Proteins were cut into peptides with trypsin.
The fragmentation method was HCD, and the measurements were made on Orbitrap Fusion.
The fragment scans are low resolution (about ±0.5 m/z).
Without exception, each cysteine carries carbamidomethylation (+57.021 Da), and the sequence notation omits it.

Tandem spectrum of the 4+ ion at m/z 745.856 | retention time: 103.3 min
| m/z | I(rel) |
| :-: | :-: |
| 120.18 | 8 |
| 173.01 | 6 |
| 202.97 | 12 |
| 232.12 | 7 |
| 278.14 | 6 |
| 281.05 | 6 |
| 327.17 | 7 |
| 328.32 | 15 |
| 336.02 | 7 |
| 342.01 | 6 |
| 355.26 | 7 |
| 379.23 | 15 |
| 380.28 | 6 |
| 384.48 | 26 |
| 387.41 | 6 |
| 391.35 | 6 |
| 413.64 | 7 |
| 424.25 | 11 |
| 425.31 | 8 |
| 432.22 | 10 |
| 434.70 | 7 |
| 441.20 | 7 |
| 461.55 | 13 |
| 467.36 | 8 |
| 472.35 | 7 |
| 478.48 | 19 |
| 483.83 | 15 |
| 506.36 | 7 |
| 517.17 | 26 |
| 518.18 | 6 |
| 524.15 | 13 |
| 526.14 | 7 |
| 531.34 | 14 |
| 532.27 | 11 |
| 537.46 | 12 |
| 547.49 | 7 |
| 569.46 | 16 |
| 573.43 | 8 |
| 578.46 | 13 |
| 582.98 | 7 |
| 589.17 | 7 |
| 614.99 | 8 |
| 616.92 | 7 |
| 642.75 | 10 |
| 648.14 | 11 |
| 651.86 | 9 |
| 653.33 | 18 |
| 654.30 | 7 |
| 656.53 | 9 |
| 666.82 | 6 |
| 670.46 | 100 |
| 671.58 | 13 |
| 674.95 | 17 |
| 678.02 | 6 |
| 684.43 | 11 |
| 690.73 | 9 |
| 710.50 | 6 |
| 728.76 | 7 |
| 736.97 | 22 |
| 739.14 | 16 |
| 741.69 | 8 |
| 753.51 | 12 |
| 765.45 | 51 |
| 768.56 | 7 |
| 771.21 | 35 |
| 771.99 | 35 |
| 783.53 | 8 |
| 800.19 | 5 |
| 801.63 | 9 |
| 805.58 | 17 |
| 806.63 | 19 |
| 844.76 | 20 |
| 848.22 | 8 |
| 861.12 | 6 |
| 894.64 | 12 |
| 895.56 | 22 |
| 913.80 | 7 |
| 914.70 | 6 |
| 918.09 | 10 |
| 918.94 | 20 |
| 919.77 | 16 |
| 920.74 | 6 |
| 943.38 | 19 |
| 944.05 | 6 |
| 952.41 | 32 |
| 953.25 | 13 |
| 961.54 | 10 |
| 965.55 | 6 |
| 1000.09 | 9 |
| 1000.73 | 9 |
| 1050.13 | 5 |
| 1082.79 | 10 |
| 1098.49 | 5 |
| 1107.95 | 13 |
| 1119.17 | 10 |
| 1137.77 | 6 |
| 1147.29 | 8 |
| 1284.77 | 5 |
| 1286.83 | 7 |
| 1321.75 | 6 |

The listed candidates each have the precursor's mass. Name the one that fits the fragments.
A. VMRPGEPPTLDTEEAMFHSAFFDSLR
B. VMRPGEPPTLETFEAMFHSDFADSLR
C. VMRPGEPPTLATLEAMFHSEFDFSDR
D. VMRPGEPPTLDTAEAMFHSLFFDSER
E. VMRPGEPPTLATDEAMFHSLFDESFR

D fits best. Totals of matched b and y ions: 13 for A, 15 for B, 16 for C, 27 for D and 24 for E.

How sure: very high
Fragment annotation:
120.18	immonium F
384.48	b7++
387.41	b3
391.35	y3
467.36	b4-NH3
506.36	y4
569.46	y9++
648.14	b12++
653.33	y5
654.30	y5 isotope
670.46	b6
671.58	b6 isotope
739.14	b14-H2O++ or y19+++
741.69	parent-H2O++++
765.45	y20-H2O+++ or y20-NH3+++
771.21	y20+++
894.64	y15++
895.56	y7-H2O
952.41	y16++
961.54	y25+++
965.55	b9
1107.95	y19++
1284.77	y10